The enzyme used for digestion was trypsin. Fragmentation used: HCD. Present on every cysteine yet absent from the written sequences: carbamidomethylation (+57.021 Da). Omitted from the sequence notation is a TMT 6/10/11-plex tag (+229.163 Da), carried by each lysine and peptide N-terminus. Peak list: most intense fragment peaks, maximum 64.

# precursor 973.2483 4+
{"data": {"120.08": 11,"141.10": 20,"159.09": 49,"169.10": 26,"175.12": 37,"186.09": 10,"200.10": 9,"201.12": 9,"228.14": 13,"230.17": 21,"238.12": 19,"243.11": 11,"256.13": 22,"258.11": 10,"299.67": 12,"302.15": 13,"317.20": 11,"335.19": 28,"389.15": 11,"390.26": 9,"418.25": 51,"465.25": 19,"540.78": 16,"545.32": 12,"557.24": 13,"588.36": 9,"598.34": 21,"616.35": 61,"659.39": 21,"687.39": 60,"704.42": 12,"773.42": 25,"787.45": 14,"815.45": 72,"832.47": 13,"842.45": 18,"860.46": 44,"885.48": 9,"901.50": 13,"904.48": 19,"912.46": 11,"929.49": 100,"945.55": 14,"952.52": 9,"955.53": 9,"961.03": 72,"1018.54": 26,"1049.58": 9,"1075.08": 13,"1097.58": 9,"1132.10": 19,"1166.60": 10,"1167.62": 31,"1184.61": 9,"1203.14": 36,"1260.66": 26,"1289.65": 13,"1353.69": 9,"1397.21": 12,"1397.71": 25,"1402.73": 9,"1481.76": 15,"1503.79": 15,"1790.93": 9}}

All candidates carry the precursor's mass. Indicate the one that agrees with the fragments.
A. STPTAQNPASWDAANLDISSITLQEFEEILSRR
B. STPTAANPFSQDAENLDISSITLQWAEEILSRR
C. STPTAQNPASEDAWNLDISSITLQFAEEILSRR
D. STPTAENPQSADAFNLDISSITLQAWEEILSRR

Selected: A, STPTAQNPASWDAANLDISSITLQEFEEILSRR. b and y ions matched: 20 for A, 5 for B, 11 for C and 6 for D.

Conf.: confident, 99%
Ion assignments: 175.12: y1+, 1049.58: y8+, 904.48: y15++, 961.03: y16++, 1018.54: y17++, 1075.08: y18++, 1132.10: y19++, 1167.62: y20++, 1203.14: y21++, 1260.66: y22++, 1353.69: y23++, 1397.21: y24++, 317.20: b1+, 418.25: b2+, 616.35: b4+, 687.39: b5+, 815.45: b6+, 929.49: b7+, 1097.58: b9+, 1184.61: b10+, 885.48: y7-NH3+, 1289.65: y10-NH3+, 1402.73: y11-NH3+, 1503.79: y12-NH3+, 1790.93: y15-NH3+, 598.34: b4-H2O+, 912.46: b7-NH3+, 1166.60: b10-H2O+, 390.26: a2+, 588.36: a4+, 659.39: a5+, 787.45: a6+, 901.50: a7+, 141.10: internal PA-CO, 169.10: internal PA, 186.09: internal AN, 200.10: internal AQ, 201.12: internal IS, 228.14: internal NL, 238.12: internal PAS-H2O, 243.11: internal QN, 256.13: internal PAS, 258.11: internal QE, 389.15: internal SWD, 557.24: internal PASWD, 120.08: imm(F), 159.09: imm(W), 230.17: cleaved tag, 1397.71: y24++ 13C